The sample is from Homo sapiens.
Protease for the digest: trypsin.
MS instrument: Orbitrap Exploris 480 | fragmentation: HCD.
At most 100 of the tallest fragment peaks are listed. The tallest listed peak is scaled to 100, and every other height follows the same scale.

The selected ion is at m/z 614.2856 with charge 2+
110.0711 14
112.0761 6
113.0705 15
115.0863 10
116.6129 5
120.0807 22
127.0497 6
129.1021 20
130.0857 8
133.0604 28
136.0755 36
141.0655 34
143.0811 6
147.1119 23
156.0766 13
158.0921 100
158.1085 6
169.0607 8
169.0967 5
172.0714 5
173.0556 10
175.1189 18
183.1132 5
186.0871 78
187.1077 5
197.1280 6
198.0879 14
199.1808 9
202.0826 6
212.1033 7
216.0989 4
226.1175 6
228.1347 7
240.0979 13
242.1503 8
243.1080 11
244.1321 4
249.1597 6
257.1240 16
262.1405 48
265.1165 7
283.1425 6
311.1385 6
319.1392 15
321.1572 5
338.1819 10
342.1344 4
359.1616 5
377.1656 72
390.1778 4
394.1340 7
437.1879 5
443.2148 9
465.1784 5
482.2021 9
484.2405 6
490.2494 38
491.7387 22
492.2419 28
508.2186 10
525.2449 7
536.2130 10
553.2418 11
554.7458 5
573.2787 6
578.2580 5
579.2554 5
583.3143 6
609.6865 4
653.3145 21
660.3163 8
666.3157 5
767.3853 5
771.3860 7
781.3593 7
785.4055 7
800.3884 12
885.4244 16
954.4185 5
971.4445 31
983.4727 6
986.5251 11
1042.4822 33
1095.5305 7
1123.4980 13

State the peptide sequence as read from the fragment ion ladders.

In neutral form, the 2+ precursor at m/z 614.2856 has a mass of 1226.557 Da.

y ions in order from the C-terminus, measured from water plus a proton (19.018):
y1 147.1119: +128.0941 = K
y2 262.1405: +115.0286 = D
y3 377.1656: +115.0251 = perhaps D
y4 490.2494: +113.0838 = L/I
y5 653.3145: +163.0651 = Y
y6 800.3884: +147.0739 = F
y8 971.4445: +171.0561 = possibly G + N
y9 1042.4822: +71.0377 = A
Beyond the last y ion, up to the whole peptide (MH+): 185.08 = possibly A + N, or G + Q

The b-ion series, read from the N-terminus, with a start of 1.007 (one proton):
b2 186.0871: +185.0798 = possibly A + N, or G + Q
b3 257.1240: +71.0369 = A

From these steps alone: (185.0798 Da)A(171.0561 Da)FYL(115.0251 Da)DK. Leu and Ile weigh the same, so both are written L.

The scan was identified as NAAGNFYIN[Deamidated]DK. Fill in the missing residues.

185.0798: NA, 185.080 by calculation
171.0561: GN, 171.064 by calculation
115.0251: N[Deamidated], 115.027 by calculation
Calculated mass 1226.557 Da; observed 1226.557 Da.

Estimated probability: 99%
Ions assigned:
mz,ion
115.09,internal-AA-CO
120.08,immonium F
129.10,y1-H2O
130.09,y1-NH3
136.08,immonium Y
143.08,internal-AA
147.11,y1
158.09,a2
169.06,b2-NH3
172.07,internal-GN
186.09,b2
240.10,b3-NH3
243.11,internal-AGN
244.13,y2-H2O
257.12,b3
262.14,y2
283.14,internal-FY-CO
311.14,internal-FY
319.14,internal-GNF
377.17,y3
390.18,internal-AGNF
482.20,internal-GNFY
490.25,y4
653.31,y5
800.39,y6
954.42,y8-NH3
971.44,y8
1042.48,y9